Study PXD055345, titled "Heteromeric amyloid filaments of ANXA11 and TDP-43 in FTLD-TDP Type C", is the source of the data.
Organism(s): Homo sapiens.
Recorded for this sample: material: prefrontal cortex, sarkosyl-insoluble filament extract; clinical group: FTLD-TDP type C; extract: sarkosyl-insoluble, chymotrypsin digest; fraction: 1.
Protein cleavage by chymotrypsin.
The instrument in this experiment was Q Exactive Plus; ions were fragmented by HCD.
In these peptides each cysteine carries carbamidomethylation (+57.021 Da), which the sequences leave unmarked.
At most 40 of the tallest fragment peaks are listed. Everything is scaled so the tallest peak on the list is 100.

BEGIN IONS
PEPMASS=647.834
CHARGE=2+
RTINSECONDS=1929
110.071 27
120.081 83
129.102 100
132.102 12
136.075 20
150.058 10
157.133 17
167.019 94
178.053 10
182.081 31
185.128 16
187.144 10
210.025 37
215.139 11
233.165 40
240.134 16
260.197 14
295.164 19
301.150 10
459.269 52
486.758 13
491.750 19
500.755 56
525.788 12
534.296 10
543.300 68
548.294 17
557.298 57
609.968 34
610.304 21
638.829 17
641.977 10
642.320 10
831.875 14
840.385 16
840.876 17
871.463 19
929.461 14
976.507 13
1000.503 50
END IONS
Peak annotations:
- immonium Y, 136.08
- a2, 157.13
- y1, 182.08
- b2, 185.13
- y2, 295.16
- b9-H2O(2+), 491.75
- b9(2+), 500.76
- b10-H2O(2+), 548.29
- b10(2+), 557.30
- prec-H2O(2+), 638.83
- b8, 871.46
- b9, 1000.50
What it could be:
1) LADRKGTEELY, 0.85
2) something else, 0.15
Modifications: none
Formula: C56H91N15O20
Backbone bonds with an ion: 4 of 10
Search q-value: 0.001
Protein: Protein kinase C alpha type (PRKCA, P17252)
Protein positions: 355-365
Species: Homo sapiens
Termini: one end was not made by the enzyme
Residues the ladder does not order: L1-A2, D3-E8